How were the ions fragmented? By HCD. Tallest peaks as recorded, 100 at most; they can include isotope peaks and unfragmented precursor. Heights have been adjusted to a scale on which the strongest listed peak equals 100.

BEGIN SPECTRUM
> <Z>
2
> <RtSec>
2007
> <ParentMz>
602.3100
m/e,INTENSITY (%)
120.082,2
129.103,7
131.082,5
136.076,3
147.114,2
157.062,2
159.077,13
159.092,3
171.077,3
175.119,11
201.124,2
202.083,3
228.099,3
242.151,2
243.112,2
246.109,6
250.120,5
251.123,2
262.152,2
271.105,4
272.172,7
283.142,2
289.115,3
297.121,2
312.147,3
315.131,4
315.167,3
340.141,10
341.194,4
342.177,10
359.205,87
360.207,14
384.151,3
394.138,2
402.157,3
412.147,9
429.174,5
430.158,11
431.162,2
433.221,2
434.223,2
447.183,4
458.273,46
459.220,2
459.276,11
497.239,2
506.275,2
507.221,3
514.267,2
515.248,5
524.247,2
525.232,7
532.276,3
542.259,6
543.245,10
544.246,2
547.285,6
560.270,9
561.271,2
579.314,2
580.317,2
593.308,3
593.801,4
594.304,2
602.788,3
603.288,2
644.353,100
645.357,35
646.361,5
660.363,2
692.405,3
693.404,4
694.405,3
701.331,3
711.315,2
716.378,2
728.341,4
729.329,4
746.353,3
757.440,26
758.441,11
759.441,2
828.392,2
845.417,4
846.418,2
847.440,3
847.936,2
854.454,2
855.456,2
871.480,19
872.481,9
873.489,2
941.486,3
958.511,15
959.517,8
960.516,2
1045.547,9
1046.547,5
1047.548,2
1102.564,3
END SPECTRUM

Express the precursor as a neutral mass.
1202.605 Da, where the mass equals 2 times (m/z − 1.00728).

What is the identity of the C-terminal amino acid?
Arginine, i.e. R.

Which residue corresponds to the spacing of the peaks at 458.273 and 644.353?
For a gap of 186.080, the match is tryptophan (W), with residue mass 186.079.

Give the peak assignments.
175.119: y1, 262.152: y2, 359.205: y3, 458.273: y4, 644.353: y5, 757.440: y6, 871.480: y7, 958.511: y8, 1045.547: y9, 1102.564: y10, 159.077: b2, 246.109: b3, 447.183: b5, 560.270: b6, 746.353: b7, 845.417: b8, 341.194: y3-H2O, 342.177: y3-NH3, 854.454: y7-NH3, 941.486: y8-NH3, 514.267: y9-H2O^2+, 228.099: b3-H2O, 315.131: b4-H2O, 429.174: b5-H2O, 430.158: b5-NH3, 542.259: b6-H2O, 543.245: b6-NH3, 728.341: b7-H2O, 729.329: b7-NH3, 828.392: b8-NH3, 131.082: a2, 532.276: a6, 593.308: precursor-H2O^2+, 593.801: precursor-NH3^2+, 202.083: int SN, 271.105: int SSN-H2O, 289.115: int SSN, 315.167: int SNL, 159.092: imm W, 360.207: y3 13C, 431.162: b5-NH3 13C, 459.276: y4 13C, 544.246: b6-NH3 13C, 561.271: b6 13C, 594.304: precursor-NH3^2+ 13C, 645.357: y5 13C, 646.361: y5 13C2, 758.441: y6 13C, 759.441: y6 13C2, 846.418: b8 13C, 855.456: y7-NH3 13C, 872.481: y7 13C, 873.489: y7 13C2, 959.517: y8 13C, 960.516: y8 13C2, 1046.547: y9 13C, 1047.548: y9 13C2

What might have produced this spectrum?
* TGSSNLWVPSR [very strong]